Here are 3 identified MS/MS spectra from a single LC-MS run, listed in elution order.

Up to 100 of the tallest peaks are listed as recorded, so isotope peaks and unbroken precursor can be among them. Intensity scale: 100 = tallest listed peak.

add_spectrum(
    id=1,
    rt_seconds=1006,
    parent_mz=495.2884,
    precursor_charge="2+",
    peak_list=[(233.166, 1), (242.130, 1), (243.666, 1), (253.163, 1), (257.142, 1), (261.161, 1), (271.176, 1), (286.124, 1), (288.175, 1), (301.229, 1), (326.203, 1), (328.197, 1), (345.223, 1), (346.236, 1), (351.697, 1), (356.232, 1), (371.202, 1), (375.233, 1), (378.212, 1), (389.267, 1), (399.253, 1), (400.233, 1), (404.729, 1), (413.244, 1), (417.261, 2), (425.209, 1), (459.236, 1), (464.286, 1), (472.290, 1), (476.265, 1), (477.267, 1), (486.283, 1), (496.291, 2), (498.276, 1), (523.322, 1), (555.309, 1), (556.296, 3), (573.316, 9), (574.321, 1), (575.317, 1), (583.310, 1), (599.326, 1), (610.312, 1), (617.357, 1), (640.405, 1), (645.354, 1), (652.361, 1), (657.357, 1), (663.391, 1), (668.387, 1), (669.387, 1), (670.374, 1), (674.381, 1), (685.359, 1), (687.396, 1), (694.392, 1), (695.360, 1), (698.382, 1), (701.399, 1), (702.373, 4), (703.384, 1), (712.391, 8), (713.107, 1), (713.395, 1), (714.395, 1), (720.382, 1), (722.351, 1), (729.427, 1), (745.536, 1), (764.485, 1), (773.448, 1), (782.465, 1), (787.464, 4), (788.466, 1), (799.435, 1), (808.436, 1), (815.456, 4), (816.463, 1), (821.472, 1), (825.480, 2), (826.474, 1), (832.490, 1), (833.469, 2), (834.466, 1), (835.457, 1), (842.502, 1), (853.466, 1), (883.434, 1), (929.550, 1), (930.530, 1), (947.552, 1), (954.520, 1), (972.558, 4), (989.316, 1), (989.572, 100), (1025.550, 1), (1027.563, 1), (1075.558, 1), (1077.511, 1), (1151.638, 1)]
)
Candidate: FIRPMGLR
Estimated probability: 0.99
Monoisotopic mass: 988.5640 Da
Peak identities: 233.166: a2+ | 261.161: b2+ | 271.176: y2-NH3+ | 328.197: y3-NH3+ | 345.223: y3+ | 389.267: a3+ | 399.253: b3-H2O+ | 400.233: b3-NH3+ | 413.244: y7-NH3++ | 417.261: b3+ | 459.236: y4-NH3+ | 476.265: y4+ | 477.267: y4+ isotope | 486.283: precursor-H2O++ | 573.316: y5+ | 574.321: y5+ isotope | 617.357: a5+ | 645.354: b5+ | 674.381: a6+ | 702.373: b6+ | 712.391: y6-NH3+ | 713.395: y6-NH3+ isotope | 787.464: a7+ | 788.466: a7+ isotope | 815.456: b7+ | 816.463: b7+ isotope | 825.480: y7-NH3+ | 842.502: y7+ | 989.572: precursor+

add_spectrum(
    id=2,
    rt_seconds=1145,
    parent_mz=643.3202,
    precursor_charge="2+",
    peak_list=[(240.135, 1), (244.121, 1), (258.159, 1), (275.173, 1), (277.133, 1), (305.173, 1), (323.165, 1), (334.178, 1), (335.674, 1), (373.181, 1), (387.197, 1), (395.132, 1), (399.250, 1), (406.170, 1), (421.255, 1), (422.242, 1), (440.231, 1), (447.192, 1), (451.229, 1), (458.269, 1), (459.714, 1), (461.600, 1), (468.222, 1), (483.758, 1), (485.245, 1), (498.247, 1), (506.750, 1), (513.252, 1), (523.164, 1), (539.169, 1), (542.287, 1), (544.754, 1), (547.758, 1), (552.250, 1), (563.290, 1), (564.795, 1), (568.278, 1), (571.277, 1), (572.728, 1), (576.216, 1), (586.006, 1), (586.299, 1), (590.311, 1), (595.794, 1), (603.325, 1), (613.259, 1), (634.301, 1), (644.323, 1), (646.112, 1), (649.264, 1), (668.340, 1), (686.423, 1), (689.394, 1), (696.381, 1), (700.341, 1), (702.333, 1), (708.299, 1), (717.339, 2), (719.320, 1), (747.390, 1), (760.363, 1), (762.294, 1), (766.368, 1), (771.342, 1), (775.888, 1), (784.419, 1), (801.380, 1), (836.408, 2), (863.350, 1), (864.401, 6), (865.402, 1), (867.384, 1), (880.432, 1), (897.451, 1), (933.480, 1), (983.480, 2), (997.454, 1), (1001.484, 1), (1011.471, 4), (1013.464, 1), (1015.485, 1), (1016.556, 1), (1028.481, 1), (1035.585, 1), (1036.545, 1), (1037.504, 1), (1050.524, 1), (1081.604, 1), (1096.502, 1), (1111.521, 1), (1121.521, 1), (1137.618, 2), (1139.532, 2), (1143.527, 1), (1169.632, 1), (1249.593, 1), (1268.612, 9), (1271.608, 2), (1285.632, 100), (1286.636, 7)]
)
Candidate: NRDVTMFFQK
Estimated probability: 0.90
Monoisotopic mass: 1284.6285 Da | Protein: UL16-binding protein 1 (ULBP1, Q9BZM6) | Taxon: Homo sapiens
Peak identities: 275.173: y2+ | 422.242: y3+ | 468.222: b4-NH3+ | 485.245: b4+ | 568.278: b5-H2O+ | 586.299: b5+ | 700.341: y5+ | 717.339: b6+ | 836.408: a7+ | 864.401: b7+ | 865.402: b7+ isotope | 983.480: a8+ | 1011.471: b8+ | 1015.485: y8+ | 1121.521: b9-H2O+ | 1139.532: b9+ | 1285.632: precursor+ | 1286.636: precursor+ isotope

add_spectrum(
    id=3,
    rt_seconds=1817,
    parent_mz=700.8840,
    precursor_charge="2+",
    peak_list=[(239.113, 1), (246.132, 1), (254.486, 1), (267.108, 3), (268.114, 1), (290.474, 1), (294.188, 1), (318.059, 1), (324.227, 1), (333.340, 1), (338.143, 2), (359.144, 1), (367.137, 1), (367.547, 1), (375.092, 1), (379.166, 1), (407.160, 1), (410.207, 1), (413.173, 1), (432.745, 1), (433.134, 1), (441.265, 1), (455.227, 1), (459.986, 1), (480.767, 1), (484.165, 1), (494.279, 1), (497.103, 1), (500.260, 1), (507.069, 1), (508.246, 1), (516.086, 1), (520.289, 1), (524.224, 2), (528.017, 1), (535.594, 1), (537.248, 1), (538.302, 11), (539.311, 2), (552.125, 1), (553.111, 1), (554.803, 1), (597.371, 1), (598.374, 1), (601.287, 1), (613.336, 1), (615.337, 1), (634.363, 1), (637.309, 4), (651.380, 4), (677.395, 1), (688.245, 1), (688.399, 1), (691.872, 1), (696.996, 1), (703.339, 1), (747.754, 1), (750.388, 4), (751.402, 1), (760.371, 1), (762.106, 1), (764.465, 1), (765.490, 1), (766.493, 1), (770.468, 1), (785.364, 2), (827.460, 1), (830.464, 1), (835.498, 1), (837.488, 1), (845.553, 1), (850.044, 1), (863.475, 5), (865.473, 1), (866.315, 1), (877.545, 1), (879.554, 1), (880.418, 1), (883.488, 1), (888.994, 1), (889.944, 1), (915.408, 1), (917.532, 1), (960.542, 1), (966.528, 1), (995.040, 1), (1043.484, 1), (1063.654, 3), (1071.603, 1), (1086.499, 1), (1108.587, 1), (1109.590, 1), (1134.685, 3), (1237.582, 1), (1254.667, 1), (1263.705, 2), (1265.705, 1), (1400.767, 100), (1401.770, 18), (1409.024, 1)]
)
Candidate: HEAWLLLPFFK
Estimated probability: 0.99
Monoisotopic mass: 1399.7652 Da | Protein: Serine/threonine-protein kinase 16 (STK16, O75716) | Taxon: Homo sapiens
Peak identities: 239.113: a2+ | 267.108: b2+ | 268.114: b2+ isotope | 324.227: internal LLP | 338.143: b3+ | 480.767: b8++ | 520.289: y4-H2O+ | 524.224: b4+ | 538.302: y4+ | 634.363: y5-NH3+ | 637.309: b5+ | 651.380: y5+ | 691.872: precursor-H2O++ | 750.388: b6+ | 764.465: y6+ | 863.475: b7+ | 877.545: y7+ | 960.542: b8+ | 1063.654: y8+ | 1134.685: y9+ | 1254.667: b10+ | 1263.705: y10+ | 1400.767: precursor+ | 1401.770: precursor+ isotope

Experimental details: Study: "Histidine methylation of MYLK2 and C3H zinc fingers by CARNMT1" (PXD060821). Organisms in this study: Caenorhabditis elegans and Homo sapiens. The sample: strain: Flp-In T-REx 293 (HEK293-derived). Cleavage enzyme: trypsin. The mass spectrometer was timsTOF Pro.